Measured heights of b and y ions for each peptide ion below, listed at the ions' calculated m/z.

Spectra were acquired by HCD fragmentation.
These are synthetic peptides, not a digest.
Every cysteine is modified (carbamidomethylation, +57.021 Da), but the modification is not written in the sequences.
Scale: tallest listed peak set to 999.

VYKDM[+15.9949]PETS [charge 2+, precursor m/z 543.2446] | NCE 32
x=106.050 y=370 "y1"
x=207.098 y=779 "y2"
x=263.139 y=420 "b2"
x=433.193 y=559 "y4"
x=653.296 y=519 "b5"
x=823.350 y=999 "y7"
x=879.392 y=410 "b7"
x=986.414 y=440 "y8"

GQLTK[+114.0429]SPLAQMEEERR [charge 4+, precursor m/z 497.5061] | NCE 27
x=166.114 y=40 "y2²⁺"
x=175.119 y=50 "y1"
x=186.087 y=390 "b2"
x=299.171 y=80 "b3"
x=331.220 y=40 "y2"
x=359.678 y=10 "y5²⁺"
x=400.219 y=50 "b4"
x=420.212 y=250 "y10³⁺"
x=425.198 y=60 "y6²⁺"
x=449.222 y=40 "y11³⁺"
x=460.263 y=30 "y3"
x=489.227 y=180 "y7²⁺"
x=524.746 y=759 "y8²⁺"
x=529.935 y=90 "y12³⁺"
x=563.618 y=480 "y13³⁺"
x=581.288 y=380 "y9²⁺"
x=589.305 y=20 "y4"
x=601.312 y=410 "y14³⁺"
x=629.814 y=999 "y10²⁺"
x=642.357 y=20 "b5"
x=673.330 y=559 "y11²⁺"
x=729.389 y=40 "b6"
x=794.399 y=200 "y12²⁺"
x=844.923 y=80 "y13²⁺"

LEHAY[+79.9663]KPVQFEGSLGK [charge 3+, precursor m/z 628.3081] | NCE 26
x=147.113 y=158 "y1"
x=204.134 y=263 "y2"
x=243.134 y=210 "b2"
x=380.193 y=421 "b3"
x=433.224 y=53 "y8²⁺"
x=451.230 y=105 "b4"
x=461.272 y=158 "y5"
x=509.742 y=316 "b8²⁺"
x=531.285 y=210 "y10²⁺"
x=573.771 y=158 "b9²⁺"
x=590.314 y=105 "y6"
x=595.332 y=53 "y11²⁺"
x=647.305 y=53 "b10²⁺"
x=694.260 y=53 "b5"
x=711.826 y=105 "b11²⁺"
x=716.847 y=316 "y12²⁺"
x=737.383 y=368 "y7"
x=752.366 y=999 "y13²⁺"
x=783.853 y=105 "b13²⁺"
x=820.895 y=842 "y14²⁺"
x=822.355 y=105 "b6"
x=865.441 y=316 "y8"
x=868.906 y=105 "b15²⁺"
x=1018.476 y=53 "b8"
x=1061.563 y=105 "y10"

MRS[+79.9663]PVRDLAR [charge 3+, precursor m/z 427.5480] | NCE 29
x=175.119 y=160 "y1"
x=246.156 y=40 "y2"
x=288.149 y=70 "b2"
x=315.688 y=150 "y5²⁺"
x=359.240 y=140 "y3"
x=365.222 y=30 "y6²⁺"
x=404.188 y=70 "b6²⁺"
x=413.748 y=999 "y7²⁺"
x=455.147 y=130 "b3"
x=461.702 y=90 "b7²⁺"
x=474.267 y=190 "y4"
x=497.247 y=20 "y8²⁺"
x=553.762 y=40 "b9²⁺"
x=651.268 y=30 "b5"

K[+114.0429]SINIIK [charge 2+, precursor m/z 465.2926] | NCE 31
x=147.113 y=919 "y1"
x=260.197 y=480 "y2"
x=279.156 y=20 "b4²⁺"
x=330.177 y=60 "b2"
x=373.281 y=110 "y3"
x=443.261 y=110 "b3"
x=487.324 y=260 "y4"
x=557.304 y=260 "b4"
x=600.408 y=509 "y5"
x=670.388 y=509 "b5"
x=687.440 y=999 "y6"
x=783.472 y=90 "b6"

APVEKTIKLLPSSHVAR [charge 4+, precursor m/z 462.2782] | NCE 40
x=169.097 y=140 "b2"
x=175.119 y=250 "y1"
x=241.645 y=250 "y4²⁺"
x=246.156 y=210 "y2"
x=268.166 y=20 "b3"
x=285.161 y=110 "y5²⁺"
x=328.677 y=100 "y6²⁺"
x=345.224 y=430 "y3"
x=369.893 y=10 "y10³⁺"
x=377.204 y=819 "y7²⁺"
x=397.208 y=20 "b4"
x=433.746 y=100 "y8²⁺"
x=482.283 y=210 "y4"
x=483.968 y=30 "y13³⁺"
x=526.982 y=20 "y14³⁺"
x=554.335 y=70 "y10²⁺"
x=560.005 y=20 "y15³⁺"
x=569.315 y=250 "y5"
x=626.351 y=20 "b6"
x=656.347 y=390 "y6"
x=661.401 y=20 "y12²⁺"
x=725.449 y=20 "y13²⁺"
x=753.400 y=999 "y7"
x=866.484 y=150 "y8"
x=979.568 y=110 "y9"
x=1107.663 y=40 "y10"

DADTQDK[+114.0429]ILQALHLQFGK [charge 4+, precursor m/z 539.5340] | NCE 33
x=147.113 y=120 "y1"
x=187.071 y=559 "b2"
x=204.134 y=210 "y2"
x=302.098 y=180 "b3"
x=351.203 y=270 "y3"
x=365.206 y=280 "y6²⁺"
x=385.561 y=40 "y10³⁺"
x=403.146 y=110 "b4"
x=421.748 y=90 "y7²⁺"
x=444.688 y=30 "b7²⁺"
x=457.266 y=210 "y8²⁺"
x=479.261 y=220 "y4"
x=503.968 y=80 "y12³⁺"
x=521.296 y=330 "y9²⁺"
x=531.205 y=60 "b5"
x=542.310 y=80 "y13³⁺"
x=577.838 y=999 "y10²⁺"
x=584.997 y=50 "y14³⁺"
x=592.345 y=360 "y5"
x=618.679 y=160 "y15³⁺"
x=634.380 y=410 "y11²⁺"
x=646.231 y=80 "b6"
x=657.022 y=150 "y16³⁺"
x=729.404 y=549 "y6"
x=755.449 y=150 "y12²⁺"
x=812.962 y=250 "y13²⁺"
x=842.488 y=240 "y7"
x=876.991 y=70 "y14²⁺"
x=888.369 y=180 "b7"
x=913.525 y=440 "y8"
x=1001.453 y=60 "b8"
x=1041.584 y=140 "y9"
x=1154.668 y=110 "y10"
x=1267.752 y=30 "y11"

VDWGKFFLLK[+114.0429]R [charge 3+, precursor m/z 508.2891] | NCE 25
x=175.119 y=40 "y1"
x=215.103 y=240 "b2"
x=265.674 y=40 "y3²⁺"
x=322.216 y=30 "y4²⁺"
x=395.750 y=10 "y5²⁺"
x=401.182 y=10 "b3"
x=417.257 y=140 "y2"
x=440.721 y=20 "b7²⁺"
x=497.263 y=20 "b8²⁺"
x=530.341 y=220 "y3"
x=533.332 y=50 "y7²⁺"
x=561.843 y=200 "y8²⁺"
x=586.298 y=10 "b5"
x=643.425 y=120 "y4"
x=654.882 y=999 "y9²⁺"
x=712.396 y=789 "y10²⁺"
x=733.367 y=30 "b6"
x=790.493 y=40 "y5"
x=880.435 y=80 "b7"
x=937.562 y=70 "y6"
x=993.519 y=50 "b8"

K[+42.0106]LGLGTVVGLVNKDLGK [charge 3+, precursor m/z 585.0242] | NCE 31
x=147.113 y=60 "y1"
x=171.113 y=40 "b3²⁺"
x=204.134 y=120 "y2"
x=284.197 y=220 "b2"
x=317.218 y=200 "y3"
x=337.695 y=10 "y6²⁺"
x=341.218 y=220 "b3"
x=356.224 y=30 "b7²⁺"
x=387.229 y=40 "y7²⁺"
x=405.758 y=30 "b8²⁺"
x=432.245 y=70 "y4"
x=434.269 y=30 "b9²⁺"
x=443.771 y=30 "y8²⁺"
x=454.302 y=40 "b4"
x=472.282 y=110 "y9²⁺"
x=511.324 y=20 "b5"
x=521.816 y=150 "y10²⁺"
x=560.340 y=60 "y5"
x=571.351 y=80 "y11²⁺"
x=612.372 y=80 "b6"
x=621.874 y=50 "y12²⁺"
x=650.385 y=320 "y13²⁺"
x=674.383 y=250 "y6"
x=706.927 y=90 "y14²⁺"
x=711.440 y=120 "b7"
x=718.927 y=20 "b14²⁺"
x=735.438 y=999 "y15²⁺"
x=773.452 y=260 "y7"
x=791.980 y=210 "y16²⁺"
x=810.508 y=10 "b8"
x=867.530 y=40 "b9"
x=886.536 y=110 "y8"
x=943.557 y=669 "y9"
x=980.614 y=10 "b10"
x=1042.625 y=350 "y10"
x=1141.694 y=80 "y11"
x=1242.742 y=10 "y12"
x=1299.763 y=30 "y13"

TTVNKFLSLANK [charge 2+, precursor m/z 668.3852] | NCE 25
x=147.113 y=240 "y1"
x=203.103 y=370 "b2"
x=261.156 y=509 "y2"
x=302.171 y=20 "b3"
x=332.193 y=390 "y3"
x=416.214 y=190 "b4"
x=445.277 y=190 "y4"
x=502.792 y=20 "b9²⁺"
x=517.803 y=330 "y9²⁺"
x=532.309 y=490 "y5"
x=538.311 y=20 "b10²⁺"
x=544.309 y=150 "b5"
x=567.338 y=999 "y10²⁺"
x=617.861 y=320 "y11²⁺"
x=645.393 y=400 "y6"
x=691.377 y=280 "b6"
x=792.461 y=929 "y7"
x=804.461 y=290 "b7"
x=891.493 y=110 "b8"
x=920.556 y=300 "y8"
x=1004.578 y=210 "b9"
x=1034.599 y=559 "y9"
x=1075.615 y=240 "b10"
x=1133.668 y=240 "y10"
x=1189.658 y=140 "b11"

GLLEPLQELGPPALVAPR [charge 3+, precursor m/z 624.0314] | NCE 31
x=136.589 y=10 "y2²⁺"
x=171.113 y=180 "b2"
x=175.119 y=130 "y1"
x=272.172 y=160 "y2"
x=284.197 y=240 "b3"
x=343.209 y=310 "y3"
x=362.229 y=150 "y7²⁺"
x=410.756 y=999 "y8²⁺"
x=413.239 y=170 "b4"
x=439.266 y=110 "y9²⁺"
x=442.277 y=320 "y4"
x=510.292 y=160 "b5"
x=555.361 y=260 "y5"
x=626.398 y=170 "y6"
x=723.451 y=949 "y7"
x=729.427 y=140 "y14²⁺"
x=751.435 y=40 "b7"
x=820.504 y=759 "y8"
x=877.525 y=979 "y9"
x=880.477 y=90 "b8"
x=990.609 y=430 "y10"
x=1050.583 y=100 "b10"
x=1119.652 y=80 "y11"

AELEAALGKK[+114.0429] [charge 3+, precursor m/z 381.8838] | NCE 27
x=195.129 y=20 "y2²⁺"
x=201.087 y=999 "b2"
x=261.156 y=220 "y1"
x=280.182 y=70 "y4²⁺"
x=314.171 y=350 "b3"
x=315.700 y=30 "y5²⁺"
x=351.219 y=30 "y6²⁺"
x=389.251 y=569 "y2"
x=443.214 y=60 "b4"
x=446.272 y=899 "y3"
x=472.282 y=20 "y8²⁺"
x=514.251 y=90 "b5"
x=559.356 y=559 "y4"
x=585.288 y=50 "b6"
x=630.393 y=400 "y5"
x=701.430 y=769 "y6"
x=830.473 y=190 "y7"